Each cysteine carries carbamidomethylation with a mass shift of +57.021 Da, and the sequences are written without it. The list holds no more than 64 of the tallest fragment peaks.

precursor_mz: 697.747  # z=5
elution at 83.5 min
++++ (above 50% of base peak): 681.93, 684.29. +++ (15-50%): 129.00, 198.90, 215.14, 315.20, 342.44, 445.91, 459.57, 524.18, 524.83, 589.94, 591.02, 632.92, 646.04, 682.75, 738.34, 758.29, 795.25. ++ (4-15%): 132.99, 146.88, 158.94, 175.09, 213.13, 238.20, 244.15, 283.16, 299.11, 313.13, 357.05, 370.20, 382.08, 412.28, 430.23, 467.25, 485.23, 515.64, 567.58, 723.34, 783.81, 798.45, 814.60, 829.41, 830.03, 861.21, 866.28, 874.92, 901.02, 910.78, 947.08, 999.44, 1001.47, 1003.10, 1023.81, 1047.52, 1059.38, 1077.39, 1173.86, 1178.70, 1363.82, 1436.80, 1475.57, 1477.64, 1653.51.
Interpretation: ERYTAHCEMIALLCKPENELSAAIPSANPAK
Assignment confidence: 90%
Modified residues: only the fixed ones | Formula: C149H242N42O48S3 | Source protein: Programmed cell death 6-interacting protein (pdcd6ip, A0A8M2B6D5) | Position in protein: 513-543 | Measured neutral mass: 3483.699 Da | Residues whose order the peaks leave open: E1-H6, I10-A11, L13-C14, K15-E19, L20-I24, P25-A27, P29-A30
Marked peaks:
y1: 146.88
y3: 315.20
y4++: 215.14
y7: 684.29
b6: 758.29
b7++: 459.57
b8: 1047.52
b8++: 524.18
b9++: 589.94
b11++: 681.93
b12: 1475.57
b12++: 738.34
b14++: 874.92
b19++: 1173.86
y1-H2O: 129.00

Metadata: Sample species: Danio rerio. The proteins had been digested by trypsin. How were the spectra acquired? On LTQ Orbitrap, using HCD. Low-resolution MS/MS; allow 0.5 m/z on fragment masses.